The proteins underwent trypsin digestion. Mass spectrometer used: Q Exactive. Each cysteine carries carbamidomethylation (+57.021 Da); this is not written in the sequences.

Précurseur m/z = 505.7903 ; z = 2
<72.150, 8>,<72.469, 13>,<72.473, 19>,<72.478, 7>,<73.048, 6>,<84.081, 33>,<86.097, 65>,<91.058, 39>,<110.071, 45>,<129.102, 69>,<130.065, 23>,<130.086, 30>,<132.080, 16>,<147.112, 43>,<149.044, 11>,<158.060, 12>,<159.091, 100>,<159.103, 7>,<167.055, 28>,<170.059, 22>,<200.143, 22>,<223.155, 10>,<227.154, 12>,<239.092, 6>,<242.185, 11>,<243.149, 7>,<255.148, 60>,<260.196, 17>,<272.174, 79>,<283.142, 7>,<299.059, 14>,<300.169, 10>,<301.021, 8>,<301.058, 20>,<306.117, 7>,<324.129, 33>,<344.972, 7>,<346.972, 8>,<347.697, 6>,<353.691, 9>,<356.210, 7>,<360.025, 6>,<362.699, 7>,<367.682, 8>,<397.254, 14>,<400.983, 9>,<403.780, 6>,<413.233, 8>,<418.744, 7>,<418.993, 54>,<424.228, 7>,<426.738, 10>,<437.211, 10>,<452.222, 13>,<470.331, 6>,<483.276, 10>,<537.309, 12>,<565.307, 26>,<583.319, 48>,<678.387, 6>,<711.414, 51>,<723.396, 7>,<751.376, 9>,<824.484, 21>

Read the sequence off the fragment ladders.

The precursor ion at m/z 505.7903 carries charge 2+, so its neutral mass is 1009.566 Da.

y-ion ladder, read starting at the C-terminus, from H2O plus a proton (19.018):
y1 147.112: +128.094 = K
y2 260.196: +113.084 = L/I
y3 397.254: +137.058 = H
y 583.319: +186.065 = maybe W, or A + D, or E + G; order not shown
y 711.414: +128.095 = K
y 824.484: +113.070 = L/I
Last y ion to MH+: 186.09 = W

The b ladder begins at 1.007 (a proton) and is read from the N-terminus:
b2 300.169: +299.162 = maybe L/I + W; order not shown
b 751.376: +451.207 = a gap of unknown composition
How far from the last b ion to MH+ minus water? 241.19 = maybe K + L/I; order not shown

Sequence with mass gaps: WLK[186.065]HLK. Read L as L or I.

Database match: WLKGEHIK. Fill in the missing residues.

GE accounts for the 186.065 gap (calc. 186.064).
Calculated mass 1009.571 Da; observed 1009.566 Da.

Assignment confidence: confident
Annotation: y1 (147.112), y2 (260.196), y3 (397.254), y5 (583.319), y6 (711.414), y6^2 (356.210), y7 (824.484), b2 (300.169), b4^2 (243.149), b6 (751.376), y1-18 (129.102), y1-17 (130.086), y2-18 (242.185), y5-18 (565.307), y6-17^2 (347.697), b6-17^2 (367.682), b7-17^2 (424.228), a2 (272.174), internal GEH-18 (306.117), internal GEH (324.129), internal GEHI (437.211), internal KGEH (452.222), K-17 immonium (84.081), L/I immonium (86.097), H immonium (110.071), W immonium (159.091)